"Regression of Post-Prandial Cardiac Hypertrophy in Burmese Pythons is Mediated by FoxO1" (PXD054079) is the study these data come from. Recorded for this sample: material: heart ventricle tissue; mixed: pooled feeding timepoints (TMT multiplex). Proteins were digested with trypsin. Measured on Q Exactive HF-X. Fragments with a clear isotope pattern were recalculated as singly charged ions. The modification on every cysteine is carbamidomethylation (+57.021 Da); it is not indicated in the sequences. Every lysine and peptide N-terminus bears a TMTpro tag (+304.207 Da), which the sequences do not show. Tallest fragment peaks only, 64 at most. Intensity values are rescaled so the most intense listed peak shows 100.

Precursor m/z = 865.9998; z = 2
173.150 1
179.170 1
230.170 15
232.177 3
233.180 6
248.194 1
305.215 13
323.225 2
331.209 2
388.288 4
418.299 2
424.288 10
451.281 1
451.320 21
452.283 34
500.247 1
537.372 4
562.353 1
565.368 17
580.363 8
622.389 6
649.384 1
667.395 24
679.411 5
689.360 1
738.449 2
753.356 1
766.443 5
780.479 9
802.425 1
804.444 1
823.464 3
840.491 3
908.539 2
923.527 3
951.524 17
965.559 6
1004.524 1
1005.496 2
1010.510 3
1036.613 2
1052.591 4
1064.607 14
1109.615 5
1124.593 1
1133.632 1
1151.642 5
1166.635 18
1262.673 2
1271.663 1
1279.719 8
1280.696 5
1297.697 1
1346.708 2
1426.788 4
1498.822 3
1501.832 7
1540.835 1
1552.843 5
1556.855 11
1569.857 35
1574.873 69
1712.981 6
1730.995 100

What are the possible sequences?
#1 FIGGSGQISEK [99%]

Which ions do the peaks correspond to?
305.215 whole tag, 424.288 a1, 451.320 y1, 452.283 b1, 537.372 a2, 562.353 y2-H2O, 565.368 b2, 580.363 y2, 622.389 b3, 649.384 y3-H2O, 667.395 y3, 679.411 b4, 738.449 a5, 766.443 b5, 780.479 y4, 823.464 b6, 908.539 y5, 923.527 a7, 951.524 b7, 965.559 y6, 1036.613 a8, 1052.591 y7, 1064.607 b8, 1109.615 y8, 1133.632 b9-H2O, 1151.642 b9, 1166.635 y9, 1262.673 b10-H2O, 1279.719 y10, 1730.995 precursor

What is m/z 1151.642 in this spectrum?
m/z 1151.642, ion b9, the first 9 residues (FIGGSGQIS), charge 1+.

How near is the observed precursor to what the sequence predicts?
Calculated m/z: 866.0003; error: -0.5 ppm.

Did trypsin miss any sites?
The peptide contains none.